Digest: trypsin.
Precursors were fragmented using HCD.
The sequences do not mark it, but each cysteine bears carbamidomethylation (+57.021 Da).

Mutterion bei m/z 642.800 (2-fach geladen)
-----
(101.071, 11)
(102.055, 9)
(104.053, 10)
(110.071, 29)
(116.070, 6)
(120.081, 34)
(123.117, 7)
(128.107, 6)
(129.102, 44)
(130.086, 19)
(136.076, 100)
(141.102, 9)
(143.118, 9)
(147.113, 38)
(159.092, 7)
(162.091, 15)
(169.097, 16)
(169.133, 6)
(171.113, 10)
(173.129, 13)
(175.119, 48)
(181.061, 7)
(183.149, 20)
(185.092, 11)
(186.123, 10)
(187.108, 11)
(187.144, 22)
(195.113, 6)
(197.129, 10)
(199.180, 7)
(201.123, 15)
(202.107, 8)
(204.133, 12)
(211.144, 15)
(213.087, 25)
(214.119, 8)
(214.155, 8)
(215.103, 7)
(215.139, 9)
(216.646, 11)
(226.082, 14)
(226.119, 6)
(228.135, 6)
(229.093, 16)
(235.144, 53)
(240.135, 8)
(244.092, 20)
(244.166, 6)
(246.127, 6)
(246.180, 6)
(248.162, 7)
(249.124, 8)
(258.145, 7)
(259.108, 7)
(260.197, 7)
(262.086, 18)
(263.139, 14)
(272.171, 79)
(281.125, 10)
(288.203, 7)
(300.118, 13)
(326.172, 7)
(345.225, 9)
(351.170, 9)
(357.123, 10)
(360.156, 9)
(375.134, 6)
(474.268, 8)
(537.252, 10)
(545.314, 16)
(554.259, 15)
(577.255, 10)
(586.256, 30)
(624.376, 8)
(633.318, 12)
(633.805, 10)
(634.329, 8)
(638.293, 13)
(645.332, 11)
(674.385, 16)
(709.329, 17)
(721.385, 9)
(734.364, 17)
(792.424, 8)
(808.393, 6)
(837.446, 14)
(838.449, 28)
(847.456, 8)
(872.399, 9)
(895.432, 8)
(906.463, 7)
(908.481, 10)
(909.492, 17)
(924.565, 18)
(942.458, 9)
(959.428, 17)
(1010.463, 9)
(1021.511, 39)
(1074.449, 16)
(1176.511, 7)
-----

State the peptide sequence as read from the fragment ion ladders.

The precursor sits at m/z 642.800 with charge 2+, so the neutral mass is 1283.585 Da.

The y ions, taken from the C-terminus, build up from water plus a proton (19.018):
y1 147.113: +128.095 = K
y2 204.133: +57.020 = G
y3 351.170: +147.037 = M(+15.99)
y4 537.252: +186.082 = W
y5 638.293: +101.041 = T
y6 709.329: +71.036 = A
y7 872.399: +163.070 = Y
y8 959.428: +87.029 = S
y9 1074.449: +115.021 = D
Going from the last y ion to the whole peptide (MH+): 210.14 = possibly L/I + P (order not shown)

b ions: N-terminus first, starting mass one proton (1.007):
b2 211.144: +210.137 = possibly L/I + P (order not shown)
b3 326.172: +115.028 = D

These steps get as far as (210.137 Da)DSYATWM(+15.99)GK, leaving the gaps open.

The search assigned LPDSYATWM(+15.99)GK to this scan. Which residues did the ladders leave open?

210.137 = LP (calculated 210.137)
Calculated mass 1283.586 Da; observed 1283.585 Da.

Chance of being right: 0.99
Matched peaks: 136.076 (Y immonium) | 129.102 (y1-H2O) | 147.113 (y1) | 586.256 (y10 2+) | 183.149 (a2) | 130.086 (y1-NH3) | 709.329 (y6) | 959.428 (y8) | 1074.449 (y9) | 554.259 (y10-CH4SO 2+) | 211.144 (b2) | 638.293 (y5) | 300.118 (internal PDS) | 204.133 (y2) | 187.108 (y2-NH3) | 645.332 (y6-CH4SO) | 186.123 (y2-H2O) | 633.805 (precursor-H2O 2+) | 104.053 (M immonium) | 537.252 (y4) | 577.255 (y10-H2O 2+) | 872.399 (y7) | 1010.463 (y9-CH4SO) | 351.170 (y3) | 895.432 (y8-CH4SO) | 326.172 (b3) | 159.092 (W immonium) | 808.393 (y7-CH4SO)
Further peaks fit a co-eluting peptide: ENMAYTVEGIR, charge 2, m/z 641.81; its peaks: 175.119 (y1) | 244.092 (b2) | 288.203 (y2) | 345.225 (y3) | 375.134 (b3) | 474.268 (y4) | 674.385 (y6) | 837.446 (y7) | 908.481 (y8)